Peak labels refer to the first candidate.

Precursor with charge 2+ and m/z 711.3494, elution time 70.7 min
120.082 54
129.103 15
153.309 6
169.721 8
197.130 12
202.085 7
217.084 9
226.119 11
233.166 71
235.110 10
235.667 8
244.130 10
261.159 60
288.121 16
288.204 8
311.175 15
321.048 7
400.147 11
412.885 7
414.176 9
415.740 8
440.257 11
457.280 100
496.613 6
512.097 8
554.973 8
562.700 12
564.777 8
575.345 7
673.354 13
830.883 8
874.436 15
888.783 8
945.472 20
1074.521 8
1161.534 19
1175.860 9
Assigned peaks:
  120.08 imm F
  129.10 y1-H2O
  197.13 int PV
  202.09 int SN
  217.08 int SE
  233.17 a2
  235.11 int FS
  244.13 y2-NH3
  261.16 b2
  288.12 int SEA
  311.18 int PVN
  440.26 y4-NH3
  457.28 y4
  673.35 y6
  874.44 y8
  945.47 y9
  1074.52 y10
  1161.53 b11
Interpretation: IFSEASNSEPVNK
Estimated probability: 99%
Modifications: none
Calculated mass: 1420.6834 Da
Error: +0.6 ppm
Bond coverage: 7 of 12
Organism: Homo sapiens
Order not fixed by the main ion series: I1-F2, S6-N7, S8-E9, P10-V11, N12-K13

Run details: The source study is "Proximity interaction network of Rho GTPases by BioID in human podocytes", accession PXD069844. The analysed material came from Homo sapiens. Digest: trypsin. For these measurements the instrument was Orbitrap Fusion.